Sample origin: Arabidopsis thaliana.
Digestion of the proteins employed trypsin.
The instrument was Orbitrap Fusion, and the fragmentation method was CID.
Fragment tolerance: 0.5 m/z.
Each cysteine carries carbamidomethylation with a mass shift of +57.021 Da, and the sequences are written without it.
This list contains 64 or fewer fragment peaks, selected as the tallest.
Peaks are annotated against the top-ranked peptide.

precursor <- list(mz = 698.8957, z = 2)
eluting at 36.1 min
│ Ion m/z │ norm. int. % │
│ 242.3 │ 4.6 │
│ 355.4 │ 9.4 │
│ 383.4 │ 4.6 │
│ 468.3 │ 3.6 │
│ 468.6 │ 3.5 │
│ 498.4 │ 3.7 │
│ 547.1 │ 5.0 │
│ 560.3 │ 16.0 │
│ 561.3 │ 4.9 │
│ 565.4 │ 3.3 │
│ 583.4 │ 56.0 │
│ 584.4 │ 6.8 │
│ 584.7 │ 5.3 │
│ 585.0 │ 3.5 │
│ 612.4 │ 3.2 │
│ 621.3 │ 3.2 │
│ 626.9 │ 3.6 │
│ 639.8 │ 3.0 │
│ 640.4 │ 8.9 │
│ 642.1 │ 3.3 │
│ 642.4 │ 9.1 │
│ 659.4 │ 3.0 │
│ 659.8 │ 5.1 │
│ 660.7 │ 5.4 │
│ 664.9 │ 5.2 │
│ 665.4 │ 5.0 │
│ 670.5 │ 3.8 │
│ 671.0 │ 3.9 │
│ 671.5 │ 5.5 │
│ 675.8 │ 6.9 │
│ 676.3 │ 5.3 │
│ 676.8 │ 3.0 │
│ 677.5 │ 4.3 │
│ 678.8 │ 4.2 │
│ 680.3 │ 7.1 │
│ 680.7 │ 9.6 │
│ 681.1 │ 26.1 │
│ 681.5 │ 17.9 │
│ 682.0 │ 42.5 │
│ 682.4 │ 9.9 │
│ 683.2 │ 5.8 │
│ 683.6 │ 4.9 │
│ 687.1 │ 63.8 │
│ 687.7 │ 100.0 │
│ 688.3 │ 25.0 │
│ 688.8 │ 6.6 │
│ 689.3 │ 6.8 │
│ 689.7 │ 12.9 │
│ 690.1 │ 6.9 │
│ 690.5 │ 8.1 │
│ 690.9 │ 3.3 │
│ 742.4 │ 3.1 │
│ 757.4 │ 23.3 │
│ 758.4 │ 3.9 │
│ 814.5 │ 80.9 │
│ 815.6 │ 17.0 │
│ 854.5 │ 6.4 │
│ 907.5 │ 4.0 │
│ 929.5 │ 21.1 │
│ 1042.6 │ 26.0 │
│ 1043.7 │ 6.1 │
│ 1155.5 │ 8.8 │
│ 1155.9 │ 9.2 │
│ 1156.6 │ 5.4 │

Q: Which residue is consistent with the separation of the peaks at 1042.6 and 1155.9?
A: The interval measures 113.3 and matches leucine or isoleucine (L/I), residue mass 113.1.

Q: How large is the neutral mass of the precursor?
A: It comes to 1395.777 Da, via (m/z − 1.00728) × 2.

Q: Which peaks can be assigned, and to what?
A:
ion	m/z
y7	757.4
y8 +G	814.5
y9 +D	929.5
y10 +L	1042.6
y11 +I	1155.9
b2 +IK	242.3
b3 +I	355.4
b4 +L	468.3
b5 +D	583.4
b6 +G	640.4
b5-H2O	565.4
y12^2 or y6-H2O	642.4
p-H2O^2	689.7
b5+i	584.4
y7+i	758.4
y8+i	815.6
y10+i	1043.7

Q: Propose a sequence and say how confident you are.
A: IKILDGPPGTTER, secure, 99%

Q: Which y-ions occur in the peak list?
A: y7, y8, y9, y10 and y11.

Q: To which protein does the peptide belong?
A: Flowering locus K homology domain (FLK, Q9SR13), residues 220 to 232; the same sequence is also encoded elsewhere (other genes: 4).

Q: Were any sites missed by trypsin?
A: Missed cleavage count: 1; located after K2.